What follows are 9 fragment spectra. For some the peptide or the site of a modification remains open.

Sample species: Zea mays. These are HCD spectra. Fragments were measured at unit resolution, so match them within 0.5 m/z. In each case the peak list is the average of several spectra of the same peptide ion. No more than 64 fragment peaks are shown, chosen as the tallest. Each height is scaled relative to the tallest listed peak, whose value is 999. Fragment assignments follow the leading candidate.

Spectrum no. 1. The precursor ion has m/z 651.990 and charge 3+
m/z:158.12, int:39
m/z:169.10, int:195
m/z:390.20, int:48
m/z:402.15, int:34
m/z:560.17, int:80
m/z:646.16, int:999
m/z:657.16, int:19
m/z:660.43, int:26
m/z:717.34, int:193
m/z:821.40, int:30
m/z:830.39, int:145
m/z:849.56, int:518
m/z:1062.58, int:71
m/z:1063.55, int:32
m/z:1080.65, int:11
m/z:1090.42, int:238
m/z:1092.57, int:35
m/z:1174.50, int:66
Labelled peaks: 158.12 -> y1-NH3, 390.20 -> y4, 402.15 -> b3-H2O, 646.16 -> precursor-H2O 3+, 830.39 -> y9-NH3, 849.56 -> y16 2+, 1090.42 -> b9-NH3, 1174.50 -> y12
Leading candidate: QQYGFRPTEPVGFGGASR
Posterior probability: 60%
Competing matches: other (40%)

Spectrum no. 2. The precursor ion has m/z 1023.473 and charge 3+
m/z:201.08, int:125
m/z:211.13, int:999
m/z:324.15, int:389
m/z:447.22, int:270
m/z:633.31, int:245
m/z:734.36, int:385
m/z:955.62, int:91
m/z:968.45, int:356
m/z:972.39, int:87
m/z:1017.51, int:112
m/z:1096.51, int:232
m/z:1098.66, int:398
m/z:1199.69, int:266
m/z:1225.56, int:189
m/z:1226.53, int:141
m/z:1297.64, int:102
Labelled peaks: 211.13 -> b2, 324.15 -> b3, 447.22 -> y4, 633.31 -> y5, 734.36 -> y6, 955.62 -> y16 2+, 968.45 -> y8, 1017.51 -> precursor-H2O 3+, 1096.51 -> y9, 1098.66 -> y19 2+, 1199.69 -> y21 2+, 1225.56 -> y10, 1226.53 -> y10 isotope
Leading candidate: PIIFSLSN(+0.98)PTSHSEC(+57.02)TAEQAYTWSQGR
Posterior probability: 80%
Competing matches: PIIFSLSNPTSHSEC(+57.02)TAEQ(+0.98)AYTWSQGR (10%)

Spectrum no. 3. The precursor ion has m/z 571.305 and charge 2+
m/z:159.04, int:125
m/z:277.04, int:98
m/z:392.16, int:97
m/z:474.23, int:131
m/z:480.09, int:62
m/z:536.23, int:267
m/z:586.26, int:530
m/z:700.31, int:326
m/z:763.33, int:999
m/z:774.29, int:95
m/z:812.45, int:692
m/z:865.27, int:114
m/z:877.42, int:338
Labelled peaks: 474.23 -> b4-H2O, 536.23 -> y4, 763.33 -> y6, 865.27 -> b7-NH3
Leading candidate: QHILNEM(+15.99)LK
Posterior probability: 90%

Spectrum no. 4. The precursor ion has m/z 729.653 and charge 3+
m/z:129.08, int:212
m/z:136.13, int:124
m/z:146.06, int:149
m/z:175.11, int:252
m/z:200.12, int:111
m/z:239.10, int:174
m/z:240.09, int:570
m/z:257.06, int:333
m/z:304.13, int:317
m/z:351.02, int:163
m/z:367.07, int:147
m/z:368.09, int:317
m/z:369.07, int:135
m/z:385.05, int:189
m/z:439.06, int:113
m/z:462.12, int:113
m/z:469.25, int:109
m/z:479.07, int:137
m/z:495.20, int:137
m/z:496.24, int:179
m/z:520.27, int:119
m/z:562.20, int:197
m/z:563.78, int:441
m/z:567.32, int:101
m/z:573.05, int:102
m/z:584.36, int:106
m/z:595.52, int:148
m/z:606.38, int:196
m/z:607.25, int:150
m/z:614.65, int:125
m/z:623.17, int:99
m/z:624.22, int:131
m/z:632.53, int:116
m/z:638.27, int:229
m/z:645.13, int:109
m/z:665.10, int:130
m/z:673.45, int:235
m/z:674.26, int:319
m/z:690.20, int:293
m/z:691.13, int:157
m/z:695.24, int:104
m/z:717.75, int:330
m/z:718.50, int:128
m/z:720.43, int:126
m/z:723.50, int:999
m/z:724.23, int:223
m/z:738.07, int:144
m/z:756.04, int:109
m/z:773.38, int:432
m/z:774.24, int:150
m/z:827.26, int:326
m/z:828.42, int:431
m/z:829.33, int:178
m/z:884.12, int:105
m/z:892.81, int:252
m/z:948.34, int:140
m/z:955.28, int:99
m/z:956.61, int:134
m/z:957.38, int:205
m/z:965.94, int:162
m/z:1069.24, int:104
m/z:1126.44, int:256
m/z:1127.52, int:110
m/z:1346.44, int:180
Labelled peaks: 136.13 -> imm(Y), 175.11 -> y1, 239.10 -> b2-H2O, 240.09 -> b2-NH3, 257.06 -> b2, 304.13 -> y2, 367.07 -> b3-H2O, 368.09 -> b3-NH3, 385.05 -> b3, 495.20 -> b4-H2O, 496.24 -> b4-NH3, 562.20 -> y4, 563.78 -> y9 2+, 623.17 -> b5-H2O, 624.22 -> b5-NH3, 645.13 -> y10 2+, 674.26 -> y11 2+, 690.20 -> y5, 691.13 -> y5 isotope, 695.24 -> b6-NH3, 723.50 -> precursor-H2O 3+, 827.26 -> y6, 892.81 -> y15-H2O 2+, 955.28 -> y7, 965.94 -> y16 2+, 1126.44 -> y9, 1127.52 -> y9 isotope, 1346.44 -> y11
Leading candidate: QQQQQAQ(+0.98)GYGNQHQEEER
Posterior probability: 60%
Competing matches: QQQQQ(+0.98)AQGYGNQHQEEER (30%)

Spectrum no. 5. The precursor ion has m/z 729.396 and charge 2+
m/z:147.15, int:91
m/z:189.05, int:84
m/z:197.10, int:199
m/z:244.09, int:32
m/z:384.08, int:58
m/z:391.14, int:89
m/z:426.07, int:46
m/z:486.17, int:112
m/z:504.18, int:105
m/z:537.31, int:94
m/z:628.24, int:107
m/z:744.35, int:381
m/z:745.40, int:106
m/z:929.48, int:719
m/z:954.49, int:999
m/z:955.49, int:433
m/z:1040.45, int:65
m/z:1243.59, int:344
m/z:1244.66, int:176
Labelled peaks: 147.15 -> y1, 197.10 -> b2-H2O, 486.17 -> b5-H2O, 504.18 -> b5, 628.24 -> y6-NH3, 744.35 -> y7, 745.40 -> y7 isotope, 954.49 -> y9, 955.49 -> y9 isotope, 1040.45 -> b10, 1243.59 -> y12, 1244.66 -> y12 isotope
Leading candidate: LTSSDPIVQVEAAK
Posterior probability: 90%

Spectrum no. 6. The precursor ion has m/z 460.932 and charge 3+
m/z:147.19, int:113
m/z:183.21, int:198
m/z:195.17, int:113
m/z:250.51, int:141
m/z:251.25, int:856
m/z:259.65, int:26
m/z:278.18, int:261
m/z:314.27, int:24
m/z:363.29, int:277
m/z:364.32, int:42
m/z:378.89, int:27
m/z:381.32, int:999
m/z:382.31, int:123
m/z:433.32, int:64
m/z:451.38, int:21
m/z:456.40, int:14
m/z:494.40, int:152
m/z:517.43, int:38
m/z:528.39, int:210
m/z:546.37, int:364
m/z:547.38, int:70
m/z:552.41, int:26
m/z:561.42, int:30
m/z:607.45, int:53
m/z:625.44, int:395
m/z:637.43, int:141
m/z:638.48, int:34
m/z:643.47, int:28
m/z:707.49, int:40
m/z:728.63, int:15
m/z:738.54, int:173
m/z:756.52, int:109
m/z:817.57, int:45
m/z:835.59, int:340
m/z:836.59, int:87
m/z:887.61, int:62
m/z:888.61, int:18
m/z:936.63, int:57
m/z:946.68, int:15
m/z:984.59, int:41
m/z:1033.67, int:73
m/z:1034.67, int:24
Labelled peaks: 147.19 -> y1, 251.25 -> b2, 363.29 -> y3-H2O, 378.89 -> b7 2+, 381.32 -> y3, 382.31 -> y3 isotope, 494.40 -> y4, 517.43 -> y9 2+, 528.39 -> b5-H2O, 546.37 -> b5, 547.38 -> b5 isotope, 607.45 -> y5-H2O, 625.44 -> y5, 643.47 -> b6, 738.54 -> y6, 756.52 -> b7, 835.59 -> y7, 836.59 -> y7 isotope, 887.61 -> b8, 888.61 -> b8 isotope, 936.63 -> y8, 1033.67 -> y9, 1034.67 -> y9 isotope
Leading candidate: LHPPTPLMLPHK
Posterior probability: 99%

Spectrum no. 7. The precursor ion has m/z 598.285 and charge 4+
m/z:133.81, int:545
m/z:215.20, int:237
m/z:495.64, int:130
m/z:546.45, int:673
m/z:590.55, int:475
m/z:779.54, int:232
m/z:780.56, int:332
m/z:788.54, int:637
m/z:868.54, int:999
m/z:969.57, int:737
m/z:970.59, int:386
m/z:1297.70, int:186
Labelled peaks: 868.54 -> y15 2+, 1297.70 -> b11-H2O
Leading candidate: LQEFHYHSSSVQC(+57.02)IEALGER
Posterior probability: 60%
Competing matches: other (40%)

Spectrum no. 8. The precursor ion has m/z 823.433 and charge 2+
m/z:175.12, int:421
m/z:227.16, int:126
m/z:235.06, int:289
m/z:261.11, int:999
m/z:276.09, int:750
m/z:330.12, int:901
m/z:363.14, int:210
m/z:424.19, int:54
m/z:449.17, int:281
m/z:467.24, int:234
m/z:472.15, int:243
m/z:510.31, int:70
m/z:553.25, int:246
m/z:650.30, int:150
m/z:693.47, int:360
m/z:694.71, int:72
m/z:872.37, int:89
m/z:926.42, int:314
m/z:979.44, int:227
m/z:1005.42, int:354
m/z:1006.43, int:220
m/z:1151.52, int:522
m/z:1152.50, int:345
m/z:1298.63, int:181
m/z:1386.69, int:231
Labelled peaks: 175.12 -> y1, 261.11 -> b2, 330.12 -> b3-H2O, 467.24 -> a4, 650.30 -> y5-NH3 or y11 2+, 693.47 -> y12 2+, 926.42 -> y8, 979.44 -> b9, 1151.52 -> y10, 1152.50 -> y10 isotope, 1298.63 -> y11
Leading candidate: LFSFKPTSADITYR
Posterior probability: 90%

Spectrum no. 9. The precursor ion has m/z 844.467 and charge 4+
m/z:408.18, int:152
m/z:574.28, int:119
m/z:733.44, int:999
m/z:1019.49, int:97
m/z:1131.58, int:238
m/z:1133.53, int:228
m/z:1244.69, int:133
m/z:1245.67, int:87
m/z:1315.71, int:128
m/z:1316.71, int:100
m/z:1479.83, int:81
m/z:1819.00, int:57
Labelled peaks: 408.18 -> b4, 574.28 -> y15 3+, 733.44 -> b7, 1131.58 -> y10, 1244.69 -> y11, 1245.67 -> y11 isotope, 1315.71 -> y12, 1316.71 -> y12 isotope
Leading candidate: NHGVVLIPEGLVESIPELYALLQEIHGLHGK
Posterior probability: 60%
Competing matches: other (40%)